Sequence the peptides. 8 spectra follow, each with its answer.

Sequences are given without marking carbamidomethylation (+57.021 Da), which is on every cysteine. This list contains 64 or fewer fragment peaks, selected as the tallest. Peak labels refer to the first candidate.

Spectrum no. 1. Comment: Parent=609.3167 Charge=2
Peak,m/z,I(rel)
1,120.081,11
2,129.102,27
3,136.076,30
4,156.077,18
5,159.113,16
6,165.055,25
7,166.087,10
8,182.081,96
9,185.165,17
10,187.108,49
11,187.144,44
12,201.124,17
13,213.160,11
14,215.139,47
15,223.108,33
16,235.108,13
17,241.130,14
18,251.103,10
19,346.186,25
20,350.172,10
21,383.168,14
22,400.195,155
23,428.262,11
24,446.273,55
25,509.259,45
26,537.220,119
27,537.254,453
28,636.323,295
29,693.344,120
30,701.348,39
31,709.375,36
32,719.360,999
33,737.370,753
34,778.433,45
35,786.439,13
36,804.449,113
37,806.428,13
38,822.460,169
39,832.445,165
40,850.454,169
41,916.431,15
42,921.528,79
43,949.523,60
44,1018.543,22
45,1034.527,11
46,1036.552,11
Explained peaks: [(182.081, "y1"), (400.195, "b4"), (537.254, "b5"), (636.323, "b6"), (737.370, "b7"), (850.454, "b8"), (949.523, "b9"), (1036.552, "b10"), (251.103, "y2-H2O"), (350.172, "y3-H2O"), (383.168, "b4-NH3"), (719.360, "b7-H2O"), (832.445, "b8-H2O"), (1018.543, "b10-H2O"), (509.259, "a5"), (709.375, "a7"), (822.460, "a8"), (921.528, "a9"), (159.113, "int(VS-CO)"), (185.165, "int(IV-CO)"), (187.108, "int(VS)"), (187.144, "int(TI-CO)"), (201.124, "int(VT)"), (213.160, "int(IV)"), (215.139, "int(TI)"), (136.076, "Y immonium")]
Call: RAGDHVTIVSY - 0.99

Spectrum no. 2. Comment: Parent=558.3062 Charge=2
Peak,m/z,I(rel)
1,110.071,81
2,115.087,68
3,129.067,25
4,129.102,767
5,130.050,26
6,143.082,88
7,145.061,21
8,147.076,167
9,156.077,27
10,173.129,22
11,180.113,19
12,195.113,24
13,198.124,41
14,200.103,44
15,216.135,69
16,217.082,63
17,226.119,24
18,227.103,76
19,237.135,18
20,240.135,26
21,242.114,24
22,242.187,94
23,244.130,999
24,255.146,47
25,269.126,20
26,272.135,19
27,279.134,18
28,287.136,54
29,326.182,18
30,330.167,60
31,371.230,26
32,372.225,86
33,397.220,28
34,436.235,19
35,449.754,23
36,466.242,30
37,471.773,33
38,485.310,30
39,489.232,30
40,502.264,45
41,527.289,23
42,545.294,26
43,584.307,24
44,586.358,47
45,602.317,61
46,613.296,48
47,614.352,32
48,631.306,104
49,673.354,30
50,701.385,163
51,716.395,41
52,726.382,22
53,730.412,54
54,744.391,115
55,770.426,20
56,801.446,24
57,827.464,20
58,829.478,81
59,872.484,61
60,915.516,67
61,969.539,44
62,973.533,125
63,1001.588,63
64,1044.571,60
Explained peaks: [(147.076, "y1"), (244.130, "y2"), (372.225, "y3"), (485.310, "y4"), (614.352, "y5"), (701.385, "y6"), (829.478, "y7"), (973.533, "y9"), (1044.571, "y10"), (143.082, "b2"), (200.103, "b3"), (287.136, "b4"), (502.264, "b6"), (631.306, "b7"), (744.391, "b8"), (872.484, "b9"), (969.539, "b10"), (129.067, "y1-H2O"), (130.050, "y1-NH3"), (226.119, "y2-H2O"), (227.103, "y2-NH3"), (449.754, "y8-H2O++"), (269.126, "b4-H2O"), (397.220, "b5-H2O"), (613.296, "b7-H2O"), (726.382, "b8-H2O"), (115.087, "a2"), (716.395, "a8"), (145.061, "int(GS)"), (198.124, "int(SK-H2O)"), (216.135, "int(SK)"), (217.082, "int(SE)"), (242.187, "int(LK)"), (330.167, "int(SEL)"), (371.230, "int(ELK)")]
Call: AAGSKSELKPQ - 0.99

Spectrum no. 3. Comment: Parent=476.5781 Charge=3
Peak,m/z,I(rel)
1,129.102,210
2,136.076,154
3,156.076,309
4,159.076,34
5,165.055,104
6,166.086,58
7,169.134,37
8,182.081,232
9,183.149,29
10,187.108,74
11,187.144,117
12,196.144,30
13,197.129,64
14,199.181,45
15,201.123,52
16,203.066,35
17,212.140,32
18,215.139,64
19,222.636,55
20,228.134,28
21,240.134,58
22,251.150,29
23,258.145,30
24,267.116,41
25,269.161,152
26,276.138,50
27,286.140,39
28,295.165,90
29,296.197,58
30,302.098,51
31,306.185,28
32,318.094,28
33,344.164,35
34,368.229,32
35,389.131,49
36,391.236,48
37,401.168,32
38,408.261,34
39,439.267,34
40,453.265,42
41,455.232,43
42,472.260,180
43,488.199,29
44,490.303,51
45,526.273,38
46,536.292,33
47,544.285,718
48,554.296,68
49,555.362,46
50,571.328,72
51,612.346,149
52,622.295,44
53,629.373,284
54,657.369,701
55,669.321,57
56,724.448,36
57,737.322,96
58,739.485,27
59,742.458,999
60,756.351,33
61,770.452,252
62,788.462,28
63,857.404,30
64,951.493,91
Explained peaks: [(156.076, "y1"), (269.161, "y2"), (368.229, "y3"), (439.267, "y4"), (554.296, "y5"), (669.321, "y6"), (756.351, "y7"), (857.404, "y8"), (276.138, "b2"), (472.260, "b4"), (571.328, "b5"), (251.150, "y2-H2O"), (212.140, "b2-CH4SO"), (408.261, "b4-CH4SO"), (455.232, "b4-NH3")]
Call: KM(+15.99)PVVTSDDAVIH - 0.99

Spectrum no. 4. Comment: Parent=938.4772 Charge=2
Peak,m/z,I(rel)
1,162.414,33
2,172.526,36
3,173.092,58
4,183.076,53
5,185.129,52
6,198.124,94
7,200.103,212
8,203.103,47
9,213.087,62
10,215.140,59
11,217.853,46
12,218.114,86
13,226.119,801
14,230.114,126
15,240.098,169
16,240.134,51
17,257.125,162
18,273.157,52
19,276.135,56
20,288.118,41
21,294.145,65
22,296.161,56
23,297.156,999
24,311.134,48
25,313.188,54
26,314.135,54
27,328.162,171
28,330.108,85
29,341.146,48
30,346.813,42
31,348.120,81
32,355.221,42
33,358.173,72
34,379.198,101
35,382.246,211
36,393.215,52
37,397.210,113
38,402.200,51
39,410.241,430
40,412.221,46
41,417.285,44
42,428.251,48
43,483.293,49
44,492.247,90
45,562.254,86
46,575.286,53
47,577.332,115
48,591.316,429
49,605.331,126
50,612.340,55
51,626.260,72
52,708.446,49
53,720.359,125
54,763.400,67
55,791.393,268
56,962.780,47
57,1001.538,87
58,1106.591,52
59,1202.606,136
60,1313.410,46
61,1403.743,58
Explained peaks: [(218.114, "y2"), (575.286, "y6"), (492.247, "b4"), (605.331, "b5"), (720.359, "b6"), (791.393, "b7"), (1001.538, "b9"), (1202.606, "b12"), (200.103, "y2-H2O"), (328.162, "y3-H2O"), (577.332, "a5"), (763.400, "a7")]
Call: KAEYIDAPISGGVTGAQQA - 0.90

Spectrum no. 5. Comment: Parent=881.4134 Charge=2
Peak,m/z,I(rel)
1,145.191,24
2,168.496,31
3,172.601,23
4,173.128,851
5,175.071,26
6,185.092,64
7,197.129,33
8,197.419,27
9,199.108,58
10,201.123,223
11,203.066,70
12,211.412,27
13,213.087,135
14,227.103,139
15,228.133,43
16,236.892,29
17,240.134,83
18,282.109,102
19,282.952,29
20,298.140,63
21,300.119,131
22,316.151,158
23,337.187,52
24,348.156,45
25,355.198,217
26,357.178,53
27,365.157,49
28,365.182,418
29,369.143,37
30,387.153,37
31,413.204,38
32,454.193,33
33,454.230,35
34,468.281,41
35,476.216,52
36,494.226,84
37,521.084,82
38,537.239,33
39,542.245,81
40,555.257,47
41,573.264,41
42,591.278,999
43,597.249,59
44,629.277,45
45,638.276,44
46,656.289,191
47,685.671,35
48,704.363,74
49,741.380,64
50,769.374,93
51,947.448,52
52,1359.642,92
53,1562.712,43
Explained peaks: [(365.182, "y2"), (494.226, "y3"), (591.278, "y4"), (704.363, "y5"), (947.448, "y7"), (1359.642, "y11"), (201.123, "b2"), (316.151, "b3"), (348.156, "y2-NH3"), (476.216, "y3-H2O"), (573.264, "y4-H2O"), (298.140, "b3-H2O"), (597.249, "b6-H2O"), (173.128, "a2"), (175.071, "int(DS-CO)"), (185.092, "int(SP)"), (199.108, "int(PE-CO)"), (203.066, "int(DS)"), (213.087, "int(PD)"), (227.103, "int(PE)"), (228.133, "int(NI)"), (282.109, "int(DSP-H2O)"), (300.119, "int(DSP)"), (337.187, "int(PEK-H2O)"), (355.198, "int(PEK)"), (357.178, "int(LEN)"), (387.153, "int(SPDS)"), (413.204, "int(IDSP)"), (454.230, "int(ENIP)"), (468.281, "int(IPEK)"), (542.245, "int(PDSLE)"), (656.289, "int(PDSLEN)")]
Call: SIDSPDSLENIPEKW(+31.99) - 0.90

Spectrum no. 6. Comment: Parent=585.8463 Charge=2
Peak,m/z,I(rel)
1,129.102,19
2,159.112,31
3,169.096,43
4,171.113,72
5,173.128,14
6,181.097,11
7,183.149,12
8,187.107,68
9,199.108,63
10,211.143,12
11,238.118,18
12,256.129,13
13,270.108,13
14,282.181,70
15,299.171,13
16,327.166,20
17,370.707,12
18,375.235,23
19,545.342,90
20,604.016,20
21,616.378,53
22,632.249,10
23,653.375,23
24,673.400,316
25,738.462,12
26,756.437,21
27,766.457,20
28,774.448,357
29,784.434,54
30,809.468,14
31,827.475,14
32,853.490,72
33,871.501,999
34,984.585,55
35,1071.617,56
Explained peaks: [(375.235, "y3"), (545.342, "y5"), (616.378, "y6"), (673.400, "y7"), (774.448, "y8"), (871.501, "y9"), (984.585, "y10"), (1071.617, "y11"), (187.107, "b2"), (756.437, "y8-H2O"), (853.490, "y9-H2O"), (169.096, "b2-H2O"), (282.181, "b3-H2O"), (159.112, "a2"), (171.113, "int(GI)"), (181.097, "int(PT-H2O)"), (183.149, "int(LP-CO)"), (199.108, "int(PT)"), (211.143, "int(LP)"), (238.118, "int(PTG-H2O)"), (256.129, "int(PTG)"), (299.171, "int(GAGI)"), (327.166, "int(PTGA)")]
Call: VSLPTGAGIRLS - 0.99

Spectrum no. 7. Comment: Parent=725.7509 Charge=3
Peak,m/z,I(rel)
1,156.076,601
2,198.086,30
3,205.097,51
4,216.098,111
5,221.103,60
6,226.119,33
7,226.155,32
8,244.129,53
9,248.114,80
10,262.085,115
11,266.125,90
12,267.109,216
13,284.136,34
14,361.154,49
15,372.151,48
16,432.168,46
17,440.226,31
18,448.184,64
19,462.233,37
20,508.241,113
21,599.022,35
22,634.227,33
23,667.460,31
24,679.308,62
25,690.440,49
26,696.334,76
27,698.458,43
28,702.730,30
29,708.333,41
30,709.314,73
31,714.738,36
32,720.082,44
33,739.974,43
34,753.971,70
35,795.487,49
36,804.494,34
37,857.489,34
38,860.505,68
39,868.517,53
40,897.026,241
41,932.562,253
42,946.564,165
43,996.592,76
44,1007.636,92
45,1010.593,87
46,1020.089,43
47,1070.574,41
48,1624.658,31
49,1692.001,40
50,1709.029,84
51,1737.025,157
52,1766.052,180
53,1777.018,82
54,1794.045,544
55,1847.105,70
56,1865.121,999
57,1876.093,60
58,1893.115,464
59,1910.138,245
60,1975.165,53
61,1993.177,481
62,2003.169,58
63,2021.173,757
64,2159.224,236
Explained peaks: [(156.076, "y1"), (284.136, "y2"), (440.226, "y4"), (667.460, "b6"), (1007.636, "b9"), (868.517, "b16++"), (897.026, "b17++"), (946.564, "b18++"), (1010.593, "b19++"), (266.125, "y2-H2O"), (267.109, "y2-NH3"), (795.487, "b15-NH3++"), (2003.169, "b19-NH3"), (720.082, "precursor-NH3+++"), (226.119, "int(SGV-H2O)"), (244.129, "int(SGV)")]
Call: AVKIRVKPDRSGVVTEGVQH - 0.90

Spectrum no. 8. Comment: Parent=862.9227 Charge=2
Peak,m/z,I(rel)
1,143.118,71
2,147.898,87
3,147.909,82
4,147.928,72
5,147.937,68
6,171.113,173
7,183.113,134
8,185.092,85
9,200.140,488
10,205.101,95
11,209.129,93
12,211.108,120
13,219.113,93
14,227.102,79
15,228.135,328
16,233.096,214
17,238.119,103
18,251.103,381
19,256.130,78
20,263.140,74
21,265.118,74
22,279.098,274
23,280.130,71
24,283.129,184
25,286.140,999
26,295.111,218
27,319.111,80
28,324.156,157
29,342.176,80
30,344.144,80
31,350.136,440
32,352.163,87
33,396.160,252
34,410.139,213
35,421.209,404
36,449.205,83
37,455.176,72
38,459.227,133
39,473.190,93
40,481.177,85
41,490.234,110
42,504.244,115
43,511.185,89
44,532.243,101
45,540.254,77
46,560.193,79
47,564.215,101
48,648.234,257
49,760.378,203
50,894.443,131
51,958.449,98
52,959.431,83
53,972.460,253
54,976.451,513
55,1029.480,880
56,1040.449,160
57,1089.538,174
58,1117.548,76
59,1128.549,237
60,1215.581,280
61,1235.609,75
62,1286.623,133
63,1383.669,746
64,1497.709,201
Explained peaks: [(490.234, "y5"), (760.378, "y7"), (972.460, "y9"), (1029.480, "y10"), (1128.549, "y11"), (1215.581, "y12"), (1286.623, "y13"), (1383.669, "y14"), (1497.709, "y15"), (228.135, "b2"), (342.176, "b3"), (1235.609, "b12"), (211.108, "b2-NH3"), (200.140, "a2"), (238.119, "int(PAS-H2O)"), (256.130, "int(PAS)")]
Call: NINPASVGPDRNPGSVM - 0.99

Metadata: Organism of origin: Caenorhabditis elegans. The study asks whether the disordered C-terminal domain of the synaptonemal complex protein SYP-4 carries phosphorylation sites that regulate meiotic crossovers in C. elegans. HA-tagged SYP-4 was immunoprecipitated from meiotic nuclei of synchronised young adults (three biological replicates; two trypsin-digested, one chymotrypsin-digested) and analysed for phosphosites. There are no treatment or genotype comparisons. Protease: chymotrypsin.